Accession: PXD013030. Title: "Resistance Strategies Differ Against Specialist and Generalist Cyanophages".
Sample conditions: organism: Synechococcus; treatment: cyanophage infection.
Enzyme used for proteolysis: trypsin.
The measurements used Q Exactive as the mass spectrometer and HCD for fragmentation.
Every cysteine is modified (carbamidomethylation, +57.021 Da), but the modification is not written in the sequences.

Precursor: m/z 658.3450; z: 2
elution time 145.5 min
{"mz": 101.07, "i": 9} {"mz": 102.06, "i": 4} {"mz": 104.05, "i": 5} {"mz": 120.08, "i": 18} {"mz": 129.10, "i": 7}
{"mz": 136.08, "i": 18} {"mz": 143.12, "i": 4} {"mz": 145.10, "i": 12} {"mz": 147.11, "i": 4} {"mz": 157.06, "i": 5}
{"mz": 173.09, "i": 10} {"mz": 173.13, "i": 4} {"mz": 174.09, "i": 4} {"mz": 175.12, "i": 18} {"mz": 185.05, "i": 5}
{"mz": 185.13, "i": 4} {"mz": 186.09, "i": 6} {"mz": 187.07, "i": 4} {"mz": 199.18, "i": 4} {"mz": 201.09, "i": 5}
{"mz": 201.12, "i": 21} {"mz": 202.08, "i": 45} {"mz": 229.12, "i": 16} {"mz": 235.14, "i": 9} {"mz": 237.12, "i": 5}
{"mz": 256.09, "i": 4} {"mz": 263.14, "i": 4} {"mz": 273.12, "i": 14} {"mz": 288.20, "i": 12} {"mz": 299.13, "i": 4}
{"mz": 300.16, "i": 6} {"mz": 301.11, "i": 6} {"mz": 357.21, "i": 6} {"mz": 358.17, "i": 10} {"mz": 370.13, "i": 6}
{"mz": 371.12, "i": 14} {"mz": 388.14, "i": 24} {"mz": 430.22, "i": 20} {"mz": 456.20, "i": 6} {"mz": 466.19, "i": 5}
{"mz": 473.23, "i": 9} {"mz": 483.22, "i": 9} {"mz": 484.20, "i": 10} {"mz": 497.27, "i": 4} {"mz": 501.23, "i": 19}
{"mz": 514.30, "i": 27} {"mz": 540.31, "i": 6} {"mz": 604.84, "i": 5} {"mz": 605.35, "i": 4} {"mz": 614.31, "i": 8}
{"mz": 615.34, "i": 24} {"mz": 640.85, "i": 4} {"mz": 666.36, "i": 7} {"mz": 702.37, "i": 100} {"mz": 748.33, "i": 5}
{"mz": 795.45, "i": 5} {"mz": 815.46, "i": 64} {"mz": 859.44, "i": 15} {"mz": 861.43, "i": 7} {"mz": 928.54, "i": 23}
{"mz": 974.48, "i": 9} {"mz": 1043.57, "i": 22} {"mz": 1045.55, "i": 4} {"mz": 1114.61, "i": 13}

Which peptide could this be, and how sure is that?
SNADLLSTPELR - 99%

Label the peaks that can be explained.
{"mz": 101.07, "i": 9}[unknown] {"mz": 102.06, "i": 4}[immonium E] {"mz": 104.05, "i": 5}[unknown] {"mz": 120.08, "i": 18}[unknown] {"mz": 129.10, "i": 7}[unknown]
{"mz": 136.08, "i": 18}[unknown] {"mz": 143.12, "i": 4}[unknown] {"mz": 145.10, "i": 12}[unknown] {"mz": 147.11, "i": 4}[unknown] {"mz": 157.06, "i": 5}[unknown]
{"mz": 173.09, "i": 10}[unknown] {"mz": 173.13, "i": 4}[internal LS-28] {"mz": 174.09, "i": 4}[a2] {"mz": 175.12, "i": 18}[y1] {"mz": 185.05, "i": 5}[b2-17]
{"mz": 185.13, "i": 4}[unknown] {"mz": 186.09, "i": 6}[internal NA] {"mz": 187.07, "i": 4}[internal AD] {"mz": 199.18, "i": 4}[unknown] {"mz": 201.09, "i": 5}[unknown]
{"mz": 201.12, "i": 21}[internal LS] {"mz": 202.08, "i": 45}[b2] {"mz": 229.12, "i": 16}[internal DL] {"mz": 235.14, "i": 9}[unknown] {"mz": 237.12, "i": 5}[unknown]
{"mz": 256.09, "i": 4}[b3-17] {"mz": 263.14, "i": 4}[unknown] {"mz": 273.12, "i": 14}[b3] {"mz": 288.20, "i": 12}[y2] {"mz": 299.13, "i": 4}[unknown]
{"mz": 300.16, "i": 6}[internal ADL] {"mz": 301.11, "i": 6}[internal NAD] {"mz": 357.21, "i": 6}[unknown] {"mz": 358.17, "i": 10}[unknown] {"mz": 370.13, "i": 6}[b4-18]
{"mz": 371.12, "i": 14}[b4-17] {"mz": 388.14, "i": 24}[b4] {"mz": 430.22, "i": 20}[unknown] {"mz": 456.20, "i": 6}[unknown] {"mz": 466.19, "i": 5}[unknown]
{"mz": 473.23, "i": 9}[a5] {"mz": 483.22, "i": 9}[b5-18] {"mz": 484.20, "i": 10}[b5-17] {"mz": 497.27, "i": 4}[y4-17] {"mz": 501.23, "i": 19}[b5]
{"mz": 514.30, "i": 27}[y4] {"mz": 540.31, "i": 6}[unknown] {"mz": 604.84, "i": 5}[unknown] {"mz": 605.35, "i": 4}[unknown] {"mz": 614.31, "i": 8}[b6]
{"mz": 615.34, "i": 24}[y5] {"mz": 640.85, "i": 4}[unknown] {"mz": 666.36, "i": 7}[unknown] {"mz": 702.37, "i": 100}[y6] {"mz": 748.33, "i": 5}[unknown]
{"mz": 795.45, "i": 5}[unknown] {"mz": 815.46, "i": 64}[y7] {"mz": 859.44, "i": 15}[unknown] {"mz": 861.43, "i": 7}[unknown] {"mz": 928.54, "i": 23}[y8]
{"mz": 974.48, "i": 9}[unknown] {"mz": 1043.57, "i": 22}[y9] {"mz": 1045.55, "i": 4}[unknown] {"mz": 1114.61, "i": 13}[y10]

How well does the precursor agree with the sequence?
With a calculated m/z of 658.3462, the error comes to -1.9 ppm.

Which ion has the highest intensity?
m/z 702.37: y6, the last 6 residues (STPELR), charge 1+.